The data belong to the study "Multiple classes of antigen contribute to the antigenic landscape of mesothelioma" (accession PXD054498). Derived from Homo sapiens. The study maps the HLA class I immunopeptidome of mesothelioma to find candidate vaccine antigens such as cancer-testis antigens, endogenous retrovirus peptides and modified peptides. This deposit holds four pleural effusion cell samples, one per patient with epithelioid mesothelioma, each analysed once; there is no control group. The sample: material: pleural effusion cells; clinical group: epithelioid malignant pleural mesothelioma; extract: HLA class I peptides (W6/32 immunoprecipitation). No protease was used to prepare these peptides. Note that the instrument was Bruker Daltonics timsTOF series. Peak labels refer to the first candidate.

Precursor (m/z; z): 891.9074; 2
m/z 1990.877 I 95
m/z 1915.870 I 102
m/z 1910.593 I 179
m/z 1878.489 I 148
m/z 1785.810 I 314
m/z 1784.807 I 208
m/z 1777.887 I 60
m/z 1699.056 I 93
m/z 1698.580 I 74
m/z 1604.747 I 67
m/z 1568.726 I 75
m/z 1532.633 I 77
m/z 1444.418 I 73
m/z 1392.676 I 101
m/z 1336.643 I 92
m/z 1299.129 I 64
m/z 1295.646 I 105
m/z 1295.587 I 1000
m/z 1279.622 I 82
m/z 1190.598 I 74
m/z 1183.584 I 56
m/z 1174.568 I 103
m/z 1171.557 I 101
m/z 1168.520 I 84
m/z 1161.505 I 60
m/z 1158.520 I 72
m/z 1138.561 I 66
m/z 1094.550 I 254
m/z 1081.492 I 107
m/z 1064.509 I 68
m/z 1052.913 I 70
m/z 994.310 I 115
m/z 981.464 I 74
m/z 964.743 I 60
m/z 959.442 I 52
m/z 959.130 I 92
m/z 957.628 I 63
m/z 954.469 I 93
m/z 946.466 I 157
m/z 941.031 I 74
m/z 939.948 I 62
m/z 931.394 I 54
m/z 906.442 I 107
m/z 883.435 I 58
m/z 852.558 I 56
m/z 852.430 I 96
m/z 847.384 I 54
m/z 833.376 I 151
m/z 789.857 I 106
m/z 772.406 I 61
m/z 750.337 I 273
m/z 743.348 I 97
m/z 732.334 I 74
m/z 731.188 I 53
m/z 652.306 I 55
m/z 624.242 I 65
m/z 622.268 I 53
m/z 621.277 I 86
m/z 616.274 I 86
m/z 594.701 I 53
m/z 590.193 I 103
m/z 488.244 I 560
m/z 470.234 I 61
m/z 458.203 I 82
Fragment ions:
* 488.244 = y4
* 852.430 = y7
* 981.464 = y8
* 1094.550 = y9
* 1279.622 = y11
* 1568.726 = y14
* 931.394 = b9
* 1295.587 = b12
* 789.857 = b14++
* 833.376 = b15++
* 470.234 = y4-H2O
* 732.334 = y13-H2O++
Rank 1: DVSDSGQLEHVQPWSV
Conf.: 99%
Next best: none
Modifications: none | Chemical formula: C77H115N21O28 | Calculated mass: 1781.8220 Da | Cleavages seen: 8 of 15 | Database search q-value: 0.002 | Source protein: ATP-dependent 6-phosphofructokinase, platelet type (PFKP, Q01813) | Location: 769-784 | Protein's organism: Homo sapiens | Neutral mass: 1781.800 Da